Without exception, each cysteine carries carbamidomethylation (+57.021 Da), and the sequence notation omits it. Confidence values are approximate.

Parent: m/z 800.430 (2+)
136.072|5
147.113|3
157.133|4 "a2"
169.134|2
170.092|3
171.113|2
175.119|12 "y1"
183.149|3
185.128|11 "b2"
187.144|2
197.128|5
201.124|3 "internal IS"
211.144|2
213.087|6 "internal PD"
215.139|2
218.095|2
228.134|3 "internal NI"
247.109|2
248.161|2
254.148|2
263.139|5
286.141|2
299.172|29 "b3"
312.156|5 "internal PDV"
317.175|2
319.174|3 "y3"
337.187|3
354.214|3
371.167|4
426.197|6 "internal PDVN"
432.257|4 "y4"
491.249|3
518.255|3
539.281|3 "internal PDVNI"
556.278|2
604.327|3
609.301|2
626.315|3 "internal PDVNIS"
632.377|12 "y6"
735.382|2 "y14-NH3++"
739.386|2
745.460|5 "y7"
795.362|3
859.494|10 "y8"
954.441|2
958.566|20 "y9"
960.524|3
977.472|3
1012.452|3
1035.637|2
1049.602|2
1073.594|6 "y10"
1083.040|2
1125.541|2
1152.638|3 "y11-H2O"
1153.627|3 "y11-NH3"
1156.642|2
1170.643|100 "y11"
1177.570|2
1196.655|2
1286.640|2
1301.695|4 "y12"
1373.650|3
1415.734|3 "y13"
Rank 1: LANMPDVNISIISGR
Posterior probability: 99%
PTMs: none | Chemical formula: C68H118N20O22S | Matched intensity: 70% | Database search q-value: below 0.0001 | From protein: Uncharacterized protein (g.26504, A0A1B6G775) | Location: 573-587 | Measured neutral mass: 1598.845 Da

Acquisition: Experimental condition: organism: Cuerna striata; material: spermatostyles (pooled from several males); extract: SDS-PAGE gel slice, in-gel tryptic digest; fraction: gel slice 2. The protease used was trypsin. Spectrometer: Orbitrap Fusion Lumos.